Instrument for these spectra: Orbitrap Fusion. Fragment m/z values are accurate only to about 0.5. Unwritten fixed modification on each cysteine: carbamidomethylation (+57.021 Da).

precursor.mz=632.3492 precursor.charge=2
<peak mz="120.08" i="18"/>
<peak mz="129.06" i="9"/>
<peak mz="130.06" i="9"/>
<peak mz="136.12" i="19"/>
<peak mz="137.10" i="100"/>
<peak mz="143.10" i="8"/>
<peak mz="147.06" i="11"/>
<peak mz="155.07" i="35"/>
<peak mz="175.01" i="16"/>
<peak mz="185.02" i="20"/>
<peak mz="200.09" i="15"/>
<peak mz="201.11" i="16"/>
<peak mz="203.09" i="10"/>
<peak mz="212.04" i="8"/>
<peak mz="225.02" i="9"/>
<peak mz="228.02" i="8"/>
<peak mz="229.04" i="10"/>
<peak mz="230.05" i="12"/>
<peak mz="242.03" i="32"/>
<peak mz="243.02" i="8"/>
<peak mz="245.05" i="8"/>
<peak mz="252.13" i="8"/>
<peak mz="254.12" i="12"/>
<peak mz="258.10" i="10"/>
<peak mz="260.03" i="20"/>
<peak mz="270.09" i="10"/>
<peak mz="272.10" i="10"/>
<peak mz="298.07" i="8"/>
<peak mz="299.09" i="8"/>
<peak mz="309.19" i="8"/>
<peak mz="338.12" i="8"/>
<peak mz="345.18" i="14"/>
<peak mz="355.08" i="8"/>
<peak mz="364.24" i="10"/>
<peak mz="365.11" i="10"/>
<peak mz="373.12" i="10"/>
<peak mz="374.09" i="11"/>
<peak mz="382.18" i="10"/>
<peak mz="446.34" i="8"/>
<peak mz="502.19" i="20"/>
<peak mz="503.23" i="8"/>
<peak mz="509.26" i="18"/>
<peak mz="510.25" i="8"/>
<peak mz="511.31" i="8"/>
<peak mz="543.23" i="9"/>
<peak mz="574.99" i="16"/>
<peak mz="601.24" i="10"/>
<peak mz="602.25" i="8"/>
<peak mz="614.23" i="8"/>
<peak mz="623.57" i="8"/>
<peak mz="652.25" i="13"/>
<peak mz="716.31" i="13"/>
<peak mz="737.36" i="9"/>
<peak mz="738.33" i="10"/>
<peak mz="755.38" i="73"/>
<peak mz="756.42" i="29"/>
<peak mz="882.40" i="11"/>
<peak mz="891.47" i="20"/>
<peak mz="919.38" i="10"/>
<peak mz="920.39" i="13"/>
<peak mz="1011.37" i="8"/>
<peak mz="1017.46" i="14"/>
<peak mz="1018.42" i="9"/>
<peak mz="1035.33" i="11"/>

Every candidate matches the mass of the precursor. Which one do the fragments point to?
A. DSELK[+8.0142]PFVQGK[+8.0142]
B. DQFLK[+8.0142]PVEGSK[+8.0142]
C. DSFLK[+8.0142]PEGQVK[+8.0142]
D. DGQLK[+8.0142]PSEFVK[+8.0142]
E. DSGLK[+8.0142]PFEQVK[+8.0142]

Option E, DSGLK[+8.0142]PFEQVK[+8.0142].

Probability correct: 0.99
Marked peaks: 120.08: immonium F, 137.10: y1-H2O+, 155.07: y1+, 175.01: a2+, 185.02: b2-H2O+, 203.09: b2+, 242.03: b3-H2O+, 254.12: y2+, 260.03: b3+, 345.18: a4+, 355.08: b4-H2O+, 364.24: y3-H2O+, 373.12: b4+, 382.18: y3+, 446.34: y7++, 509.26: b5+, 510.25: b5+ 13C, 511.31: y4+, 574.99: y10++, 737.36: y6-H2O+, 738.33: y6-NH3+, 755.38: y6+, 756.42: y6+ 13C, 882.40: b8+, 891.47: y7+